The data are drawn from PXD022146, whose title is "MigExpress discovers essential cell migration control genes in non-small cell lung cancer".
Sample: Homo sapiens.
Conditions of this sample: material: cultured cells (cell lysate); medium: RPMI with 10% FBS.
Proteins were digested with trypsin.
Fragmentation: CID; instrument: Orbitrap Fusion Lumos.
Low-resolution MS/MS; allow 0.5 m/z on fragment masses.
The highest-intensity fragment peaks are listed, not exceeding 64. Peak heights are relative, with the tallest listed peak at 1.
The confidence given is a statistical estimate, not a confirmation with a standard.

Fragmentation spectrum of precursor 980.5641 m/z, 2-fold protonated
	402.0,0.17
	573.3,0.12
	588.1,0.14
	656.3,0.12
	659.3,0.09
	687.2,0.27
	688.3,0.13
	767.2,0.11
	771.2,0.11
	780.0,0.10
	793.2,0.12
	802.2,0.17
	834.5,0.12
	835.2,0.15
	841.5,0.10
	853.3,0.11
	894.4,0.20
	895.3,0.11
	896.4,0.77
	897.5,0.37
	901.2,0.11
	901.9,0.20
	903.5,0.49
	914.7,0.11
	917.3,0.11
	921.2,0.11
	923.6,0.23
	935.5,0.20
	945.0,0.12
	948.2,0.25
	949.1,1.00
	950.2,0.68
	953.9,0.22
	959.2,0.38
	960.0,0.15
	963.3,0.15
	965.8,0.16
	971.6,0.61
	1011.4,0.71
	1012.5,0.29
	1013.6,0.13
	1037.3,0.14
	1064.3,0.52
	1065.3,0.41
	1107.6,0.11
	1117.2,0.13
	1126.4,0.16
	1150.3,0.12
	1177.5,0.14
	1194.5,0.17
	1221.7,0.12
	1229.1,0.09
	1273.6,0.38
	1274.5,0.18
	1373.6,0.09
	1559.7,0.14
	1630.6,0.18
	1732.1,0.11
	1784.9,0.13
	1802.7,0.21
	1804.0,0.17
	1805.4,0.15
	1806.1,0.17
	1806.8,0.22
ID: (tmt)-TAWVFDDK(tmt)YK(tmt) (0.99)
Mods: a TMT 6/10/11-plex tag on the N-terminus, a TMT 6/10/11-plex tag on K8 and a TMT 6/10/11-plex tag on K10
Elemental formula: C85[13C]12H145N16[15N]3O23
Calculated mass: 1959.1074 Da
Precursor mass error: +3.2 ppm
Intensity explained: 37%
Bonds covered: 6 of 9
From protein: Eukaryotic translation initiation factor 2 subunit 1 (EIF2S1, P05198)
Position in protein: 134-143
Organism: Homo sapiens
Observed mass: 1959.114 Da
Order not fixed by the main ion series: T1-A2, K8-K10
Peaks accounted for: 896.4: y3+ | 1011.4: y4+ | 971.6: precursor-H2O++ | 1064.3: b7+ | 1065.3: b7+ 13C | 1273.6: y6+ | 897.5: y3+ 13C | 1012.5: y4+ 13C | 687.2: b4+ | 1274.5: y6+ 13C | 402.0: b2+ | 1126.4: y5+ | 588.1: b3+ | 688.3: b4+ 13C | 780.0: y8++ | 659.3: a4+